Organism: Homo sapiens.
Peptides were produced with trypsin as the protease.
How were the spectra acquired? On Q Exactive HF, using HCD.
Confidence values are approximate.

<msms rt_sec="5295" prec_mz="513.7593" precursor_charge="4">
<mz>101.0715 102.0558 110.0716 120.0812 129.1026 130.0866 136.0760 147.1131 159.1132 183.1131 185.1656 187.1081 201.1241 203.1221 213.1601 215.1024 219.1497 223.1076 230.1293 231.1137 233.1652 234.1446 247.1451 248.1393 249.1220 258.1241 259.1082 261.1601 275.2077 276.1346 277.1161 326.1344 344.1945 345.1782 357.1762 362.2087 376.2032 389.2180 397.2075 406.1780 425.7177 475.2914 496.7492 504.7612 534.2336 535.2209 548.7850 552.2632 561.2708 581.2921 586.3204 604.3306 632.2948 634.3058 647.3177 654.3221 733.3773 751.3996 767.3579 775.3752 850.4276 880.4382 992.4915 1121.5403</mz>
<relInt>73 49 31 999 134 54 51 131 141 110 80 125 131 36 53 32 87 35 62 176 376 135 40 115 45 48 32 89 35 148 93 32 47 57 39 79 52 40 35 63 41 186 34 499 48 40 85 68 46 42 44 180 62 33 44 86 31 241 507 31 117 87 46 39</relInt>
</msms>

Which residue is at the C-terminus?
Lysine, symbol K.

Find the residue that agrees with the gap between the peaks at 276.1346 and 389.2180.
The observed gap, 113.0834, agrees with the residue mass of leucine or isoleucine (L/I), 113.0841.

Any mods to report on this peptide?
Yes. On the peptide: deamidation on N13.

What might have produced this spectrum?
FQIQDISVETEDN(+0.98)KEKK, 85%

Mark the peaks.
147.1131: y1; 275.2077: y2; 992.4915: y8; 496.7492: y8++; 1121.5403: y9; 561.2708: y9++; 654.3221: y11++; 276.1346: b2; 389.2180: b3; 129.1026: y1-H2O; 130.0866: y1-NH3; 552.2632: y9-H2O++; 880.4382: y15-NH3++; 258.1241: b2-H2O; 259.1082: b2-NH3; 248.1393: a2; 357.1762: int. IQD; 101.0715: imm Q; 102.0558: imm E; 120.0812: imm F

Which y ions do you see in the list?
y1, y2, y8, y9 and y11.